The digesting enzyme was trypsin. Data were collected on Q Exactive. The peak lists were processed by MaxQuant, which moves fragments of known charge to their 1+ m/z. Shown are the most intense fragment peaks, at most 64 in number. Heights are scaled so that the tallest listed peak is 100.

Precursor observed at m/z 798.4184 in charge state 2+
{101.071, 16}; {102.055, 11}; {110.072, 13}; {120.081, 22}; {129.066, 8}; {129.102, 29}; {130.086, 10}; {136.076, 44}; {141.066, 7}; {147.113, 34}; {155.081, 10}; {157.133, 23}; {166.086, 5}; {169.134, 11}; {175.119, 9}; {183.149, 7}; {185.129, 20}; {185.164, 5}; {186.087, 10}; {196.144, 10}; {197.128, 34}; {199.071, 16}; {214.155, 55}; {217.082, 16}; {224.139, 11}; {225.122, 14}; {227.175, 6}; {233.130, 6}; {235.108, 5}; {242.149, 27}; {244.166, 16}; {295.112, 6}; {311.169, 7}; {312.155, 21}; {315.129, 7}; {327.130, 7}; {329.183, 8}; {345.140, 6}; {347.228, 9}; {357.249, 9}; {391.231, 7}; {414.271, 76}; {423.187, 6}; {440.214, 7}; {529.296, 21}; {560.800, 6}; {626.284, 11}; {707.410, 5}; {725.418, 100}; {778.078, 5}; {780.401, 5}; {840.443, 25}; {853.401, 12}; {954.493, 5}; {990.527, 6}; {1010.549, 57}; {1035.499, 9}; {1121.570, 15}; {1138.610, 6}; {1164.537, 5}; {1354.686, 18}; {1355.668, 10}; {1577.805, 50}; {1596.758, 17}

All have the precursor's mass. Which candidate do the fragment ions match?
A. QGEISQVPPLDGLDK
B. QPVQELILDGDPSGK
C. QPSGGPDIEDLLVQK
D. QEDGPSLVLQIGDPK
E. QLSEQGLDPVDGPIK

E
b and y ion matches: 3 for A, 1 for B, 1 for C, 3 for D and 11 for E.

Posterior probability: 0.99
Matched peaks:
101.071,a1
102.055,imm(E)
129.102,y1-H2O
130.086,y1-NH3
147.113,y1
155.081,internal GP
169.134,internal PV-CO
186.087,internal QG
197.128,internal PV
199.071,internal SE-H2O
214.155,a2
217.082,internal SE
224.139,b2-H2O
225.122,b2-NH3
242.149,b2
311.169,b3-H2O
312.155,b3-NH3
315.129,internal EQG
327.130,internal SEQ-H2O
329.183,b3
345.140,internal SEQ
357.249,y3
414.271,y4
440.214,b4-H2O
529.296,y5
560.800,y11-H2O++
626.284,b6-NH3
707.410,y7-H2O
725.418,y7
840.443,y8
853.401,b8-H2O
1010.549,y10
1121.570,y11-NH3
1138.610,y11
1354.686,y13